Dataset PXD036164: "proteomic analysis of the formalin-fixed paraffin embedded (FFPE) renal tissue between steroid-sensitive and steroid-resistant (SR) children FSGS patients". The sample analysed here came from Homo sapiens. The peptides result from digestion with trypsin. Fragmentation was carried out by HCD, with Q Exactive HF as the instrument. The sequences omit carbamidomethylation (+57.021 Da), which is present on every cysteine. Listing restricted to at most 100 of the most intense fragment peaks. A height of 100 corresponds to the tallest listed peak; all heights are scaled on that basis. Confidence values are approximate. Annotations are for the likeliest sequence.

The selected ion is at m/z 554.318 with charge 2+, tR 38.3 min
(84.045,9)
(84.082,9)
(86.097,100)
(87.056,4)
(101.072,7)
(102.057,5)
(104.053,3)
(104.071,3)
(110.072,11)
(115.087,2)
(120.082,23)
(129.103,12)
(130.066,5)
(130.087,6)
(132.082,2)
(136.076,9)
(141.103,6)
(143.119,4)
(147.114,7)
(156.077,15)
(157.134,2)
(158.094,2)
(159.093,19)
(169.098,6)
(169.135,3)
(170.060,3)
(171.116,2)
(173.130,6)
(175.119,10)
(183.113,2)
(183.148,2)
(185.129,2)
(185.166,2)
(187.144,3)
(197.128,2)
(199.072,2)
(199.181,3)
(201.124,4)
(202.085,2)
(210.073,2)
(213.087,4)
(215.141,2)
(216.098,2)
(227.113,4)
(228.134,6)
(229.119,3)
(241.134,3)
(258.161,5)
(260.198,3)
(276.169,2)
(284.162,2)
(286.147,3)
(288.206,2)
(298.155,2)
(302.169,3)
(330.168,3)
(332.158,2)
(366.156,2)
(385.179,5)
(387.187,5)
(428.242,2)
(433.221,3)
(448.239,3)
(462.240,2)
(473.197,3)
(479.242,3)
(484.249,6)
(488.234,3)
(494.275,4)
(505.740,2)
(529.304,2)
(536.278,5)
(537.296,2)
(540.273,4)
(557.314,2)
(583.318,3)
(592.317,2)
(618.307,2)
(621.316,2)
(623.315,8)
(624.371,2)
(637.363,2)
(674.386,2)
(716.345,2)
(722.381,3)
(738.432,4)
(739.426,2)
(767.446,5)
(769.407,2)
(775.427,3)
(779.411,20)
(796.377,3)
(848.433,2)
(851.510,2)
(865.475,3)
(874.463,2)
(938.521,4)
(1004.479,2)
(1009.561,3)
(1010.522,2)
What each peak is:
y1 147.11
y2 260.20
y6 738.43
y7 851.51
b4 484.25
b7 848.43
y1-H2O 129.10
y1-NH3 130.09
a2 229.12
internal-NNH 366.16
internal-LNNH 479.24
Imm-K-NH3 84.08
Imm-L/I 86.10
Imm-N 87.06
Imm-H 110.07
ID: [Formyl]-DLLNNHILK, probability 30% or something else, probability 70%
Precursor neutral mass: 1106.621 Da